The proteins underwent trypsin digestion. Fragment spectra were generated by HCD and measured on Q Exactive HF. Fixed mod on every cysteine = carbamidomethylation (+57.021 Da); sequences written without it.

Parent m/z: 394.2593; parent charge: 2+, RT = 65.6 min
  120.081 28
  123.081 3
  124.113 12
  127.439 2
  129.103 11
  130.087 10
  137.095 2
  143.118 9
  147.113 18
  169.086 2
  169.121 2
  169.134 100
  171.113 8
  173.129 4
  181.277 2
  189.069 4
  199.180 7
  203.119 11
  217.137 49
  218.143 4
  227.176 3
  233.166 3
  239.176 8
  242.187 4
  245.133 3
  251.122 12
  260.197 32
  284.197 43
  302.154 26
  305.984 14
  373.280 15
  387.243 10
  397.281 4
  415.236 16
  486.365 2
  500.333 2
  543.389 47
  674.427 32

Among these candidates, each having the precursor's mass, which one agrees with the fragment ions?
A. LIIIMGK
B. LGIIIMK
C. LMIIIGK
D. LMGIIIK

Choice D, LMGIIIK. Matched fragment ions of the b and y series: 3 for A, 5 for B, 4 for C and 9 for D.

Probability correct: 99%
Peak assignments: y1 = 147.113; y2 = 260.197; y3 = 373.280; y4 = 486.365; y5 = 543.389; y6 = 674.427; b2 = 245.133; b3 = 302.154; b4 = 415.236; y1-H2O = 129.103; y1-NH3 = 130.087; y2-H2O = 242.187; a2 = 217.137; a4 = 387.243; internal-GI-CO = 143.118; internal-GI = 171.113; internal-MG = 189.069; internal-II-CO = 199.180; internal-II = 227.176; internal-GII = 284.197; internal-GIII = 397.281